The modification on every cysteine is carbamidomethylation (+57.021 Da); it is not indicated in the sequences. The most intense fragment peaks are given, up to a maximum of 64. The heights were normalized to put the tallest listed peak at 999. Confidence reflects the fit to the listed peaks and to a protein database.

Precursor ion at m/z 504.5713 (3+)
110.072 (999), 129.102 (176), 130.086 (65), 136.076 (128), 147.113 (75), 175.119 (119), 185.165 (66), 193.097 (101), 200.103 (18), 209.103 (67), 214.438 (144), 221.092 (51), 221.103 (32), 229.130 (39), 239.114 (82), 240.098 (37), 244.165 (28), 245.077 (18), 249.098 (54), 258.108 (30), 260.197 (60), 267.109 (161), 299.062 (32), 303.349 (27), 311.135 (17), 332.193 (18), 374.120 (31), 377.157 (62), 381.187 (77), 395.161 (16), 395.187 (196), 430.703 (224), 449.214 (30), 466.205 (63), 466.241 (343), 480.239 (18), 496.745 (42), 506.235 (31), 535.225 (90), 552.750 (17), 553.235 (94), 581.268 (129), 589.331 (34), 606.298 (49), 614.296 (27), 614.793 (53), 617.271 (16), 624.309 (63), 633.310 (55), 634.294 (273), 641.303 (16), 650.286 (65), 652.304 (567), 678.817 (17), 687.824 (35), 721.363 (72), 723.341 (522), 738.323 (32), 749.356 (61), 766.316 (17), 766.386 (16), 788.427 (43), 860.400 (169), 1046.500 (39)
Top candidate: HEQASVHAADGYAR (99%)
PTMs: none; Theoretical neutral mass: 1510.6913 Da; Mass error: +0.5 ppm; Bonds covered: 10 of 13; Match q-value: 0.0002; Order not shown by the fragments: Q3-A4, G11-A13
Labelled peaks:
y1 175.119
y4 466.241
y5 581.268
y7 723.341
y9^2 480.239
y10 1046.500
y13^2 687.824
b2 267.109
b4 466.205
b5 553.235
b6 652.304
b7^2 395.187
b8 860.400
b8^2 430.703
y2-NH3 229.130
y4-NH3 449.214
y12-H2O^2 614.296
y12-NH3^2 614.793
y13-H2O^2 678.817
b2-H2O 249.098
b3-H2O 377.157
b5-H2O 535.225
b6-H2O 634.294
a2 239.114
a6 624.309
int GY-CO 193.097
int QA 200.103
int HA 209.103
int GY 221.092
int EQ-H2O 240.098
int EQ 258.108
immonium H 110.072
immonium Y 136.076

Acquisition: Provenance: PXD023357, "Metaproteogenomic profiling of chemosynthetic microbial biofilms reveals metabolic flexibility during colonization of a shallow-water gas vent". Recorded for this sample: organism: microbial mat metagenome (Epsilon- and Gammaproteobacteria); material: filamentous microbial biofilm; setting: shallow-water marine gas vent, about 3 m depth; extract: total protein, Laemmli buffer and urea, in-gel trypsin digest; method: label-free nanoLC-MS/MS, C18, Q Exactive HF, data-dependent acquisition. Digestion enzyme: trypsin.